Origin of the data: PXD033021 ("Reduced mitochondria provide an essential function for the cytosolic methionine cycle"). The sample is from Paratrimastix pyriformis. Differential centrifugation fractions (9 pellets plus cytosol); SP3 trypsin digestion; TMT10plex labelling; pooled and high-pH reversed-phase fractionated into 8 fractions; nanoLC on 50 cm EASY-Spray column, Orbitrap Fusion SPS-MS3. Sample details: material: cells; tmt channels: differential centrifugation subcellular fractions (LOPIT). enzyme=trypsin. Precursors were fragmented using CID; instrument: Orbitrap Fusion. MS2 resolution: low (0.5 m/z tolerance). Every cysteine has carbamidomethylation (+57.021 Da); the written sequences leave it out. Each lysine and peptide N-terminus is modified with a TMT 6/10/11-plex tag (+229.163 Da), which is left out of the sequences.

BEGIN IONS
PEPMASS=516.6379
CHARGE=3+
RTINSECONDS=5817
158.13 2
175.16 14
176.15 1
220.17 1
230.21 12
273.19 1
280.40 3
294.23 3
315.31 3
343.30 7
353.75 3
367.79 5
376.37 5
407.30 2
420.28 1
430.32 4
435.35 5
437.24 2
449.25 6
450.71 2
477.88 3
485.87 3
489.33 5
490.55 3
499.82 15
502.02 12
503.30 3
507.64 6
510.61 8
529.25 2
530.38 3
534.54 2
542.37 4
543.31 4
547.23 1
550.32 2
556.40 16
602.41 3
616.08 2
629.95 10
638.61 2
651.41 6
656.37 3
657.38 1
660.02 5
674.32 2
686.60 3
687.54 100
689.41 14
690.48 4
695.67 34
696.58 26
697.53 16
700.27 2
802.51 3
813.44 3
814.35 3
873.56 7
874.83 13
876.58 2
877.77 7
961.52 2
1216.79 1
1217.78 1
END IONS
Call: KFYTIFDR [99%]
Modifications: only the fixed ones
Chemical formula: C69[13C]8H116N14[15N]2O17
Precursor error: +0.3 ppm
Explained intensity: 40%
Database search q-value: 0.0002
Protein's organism: Paratrimastix pyriformis
Measured neutral mass: 1546.892 Da
Residues the ladder does not order: none
What each peak is: 175.16 y1 +R | 437.24 y3 +FD | 550.32 y4 +I | 651.41 y5 +T | 961.52 y7 +FY | 294.23 b1(2+) +K | 367.79 b2(2+) +F | 449.25 b3(2+) +Y | 499.82 b4(2+) +T | 556.40 b5(2+) +I | 629.95 b6(2+) +F | 687.54 b7(2+) +D